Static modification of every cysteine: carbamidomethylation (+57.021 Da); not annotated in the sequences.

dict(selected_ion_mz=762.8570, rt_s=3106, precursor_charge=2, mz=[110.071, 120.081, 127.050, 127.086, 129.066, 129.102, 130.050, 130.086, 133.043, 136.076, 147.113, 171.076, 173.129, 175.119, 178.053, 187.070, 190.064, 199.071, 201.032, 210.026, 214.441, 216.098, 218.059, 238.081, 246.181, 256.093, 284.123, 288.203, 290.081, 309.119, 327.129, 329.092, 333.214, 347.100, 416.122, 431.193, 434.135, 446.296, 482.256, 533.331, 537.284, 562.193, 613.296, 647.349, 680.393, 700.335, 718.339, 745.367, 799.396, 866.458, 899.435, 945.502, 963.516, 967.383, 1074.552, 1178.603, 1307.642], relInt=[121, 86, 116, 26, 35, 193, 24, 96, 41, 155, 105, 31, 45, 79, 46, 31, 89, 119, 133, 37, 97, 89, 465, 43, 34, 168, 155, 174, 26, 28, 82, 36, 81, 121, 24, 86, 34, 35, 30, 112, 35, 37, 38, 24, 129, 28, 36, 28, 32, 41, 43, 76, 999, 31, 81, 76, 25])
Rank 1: GCESQPGEFSLSVK (confidence 0.99)
PTMs: only the fixed ones; Molecular formula: C64H101N17O24S; Calculated monoisotopic mass: 1523.6926 Da; Share of listed intensity explained: 66%; Backbone bonds with an ion: 11 of 13; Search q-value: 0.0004; From protein: Growth factor receptor-bound protein 2 (DPMN_030915, A0A9D4RHJ1); Position in protein: 93-106; Protein's organism: Dreissena polymorpha; Stretches of unproven order: G1-C2, G7-E8
Peaks accounted for:
m/z 963.516: y9
m/z 218.059: b2
m/z 129.102: y1-H2O
m/z 284.123: int. PGE
m/z 680.393: y6
m/z 347.100: b3
m/z 533.331: y5
m/z 147.113: y1
m/z 130.086: y1-NH3
m/z 190.064: a2
m/z 216.098: int. SQ
m/z 120.081: imm(F)
m/z 431.193: int. PGEF
m/z 333.214: y3
m/z 1074.552: y10-NH3
m/z 945.502: y9-H2O
m/z 1178.603: y11
m/z 133.043: imm(C(cam))
m/z 866.458: y8
m/z 562.193: b5
m/z 329.092: b3-H2O
m/z 537.284: y10-H2O++
m/z 446.296: y4
m/z 434.135: b4
m/z 246.181: y2
m/z 187.070: int. GE
m/z 482.256: y9++
m/z 290.081: int. CE
m/z 1307.642: y12
m/z 416.122: b4-H2O

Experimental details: The sample was prepared from Dreissena polymorpha. The digest was prepared with trypsin. Acquired on Q Exactive HF.